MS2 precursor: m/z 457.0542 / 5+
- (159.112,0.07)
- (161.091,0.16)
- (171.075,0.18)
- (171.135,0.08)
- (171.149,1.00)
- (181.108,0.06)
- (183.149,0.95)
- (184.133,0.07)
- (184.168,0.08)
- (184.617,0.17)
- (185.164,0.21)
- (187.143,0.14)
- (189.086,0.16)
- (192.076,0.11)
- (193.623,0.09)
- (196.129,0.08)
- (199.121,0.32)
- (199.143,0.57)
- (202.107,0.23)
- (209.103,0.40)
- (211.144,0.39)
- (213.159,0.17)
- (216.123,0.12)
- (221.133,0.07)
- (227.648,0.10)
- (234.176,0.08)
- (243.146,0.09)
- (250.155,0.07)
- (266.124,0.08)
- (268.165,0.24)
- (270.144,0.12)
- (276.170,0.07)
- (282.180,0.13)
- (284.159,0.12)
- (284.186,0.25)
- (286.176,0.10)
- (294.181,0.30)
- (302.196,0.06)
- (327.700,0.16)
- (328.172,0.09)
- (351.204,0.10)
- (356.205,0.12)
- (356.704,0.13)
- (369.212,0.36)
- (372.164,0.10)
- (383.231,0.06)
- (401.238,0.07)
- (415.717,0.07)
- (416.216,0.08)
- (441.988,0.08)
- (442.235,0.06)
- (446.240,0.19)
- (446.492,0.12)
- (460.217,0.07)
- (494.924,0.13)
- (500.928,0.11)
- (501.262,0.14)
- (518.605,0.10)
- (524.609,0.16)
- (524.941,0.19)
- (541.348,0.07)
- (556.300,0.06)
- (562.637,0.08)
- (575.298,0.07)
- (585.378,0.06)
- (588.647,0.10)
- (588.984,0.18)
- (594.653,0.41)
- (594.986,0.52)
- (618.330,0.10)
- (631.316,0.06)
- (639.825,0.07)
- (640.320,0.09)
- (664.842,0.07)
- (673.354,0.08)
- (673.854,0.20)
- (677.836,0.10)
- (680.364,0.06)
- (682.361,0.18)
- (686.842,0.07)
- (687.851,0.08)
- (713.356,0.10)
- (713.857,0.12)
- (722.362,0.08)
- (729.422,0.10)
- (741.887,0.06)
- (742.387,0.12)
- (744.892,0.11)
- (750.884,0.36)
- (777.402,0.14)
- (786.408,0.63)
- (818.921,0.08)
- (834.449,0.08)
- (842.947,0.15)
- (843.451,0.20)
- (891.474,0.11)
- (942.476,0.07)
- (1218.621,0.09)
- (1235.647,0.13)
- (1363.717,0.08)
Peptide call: VVSTLPIAHQDWLRGKE(+57.02)FK 0.30; VVSTLPIAHQD(+57.02)WLRGKEFK 0.30; VVSTLPIAHQDWLRGK(+57.02)EFK 0.15; another sequence or form 0.25
Identified fragments, assuming the first: {"171.15": "a2", "786.41": "y12++", "199.14": "b2", "594.99": "y14+++ M+1", "594.65": "y14+++", "750.88": "y11++", "369.21": "b4-H2O", "294.18": "y2", "268.17": "b3-H2O", "673.85": "y10-NH3++", "843.45": "y13++ M+1", "524.94": "y12+++ M+1", "682.36": "y10++", "524.61": "y12+++", "842.95": "y13++", "777.40": "y12-H2O++", "501.26": "y11+++ M+1", "282.18": "internal-PIA", "1235.65": "y9", "500.93": "y11+++", "891.47": "y14++", "618.33": "y9++", "286.18": "b3", "1218.62": "y9-NH3", "1363.72": "y10", "673.35": "y10-H2O++", "276.17": "y2-H2O", "401.24": "internal-VSTL", "741.89": "y11-H2O++"}

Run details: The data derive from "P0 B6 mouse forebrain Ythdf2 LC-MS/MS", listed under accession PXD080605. Proteolytic enzyme: trypsin. Fragmentation: HCD; instrument: Q Exactive Plus.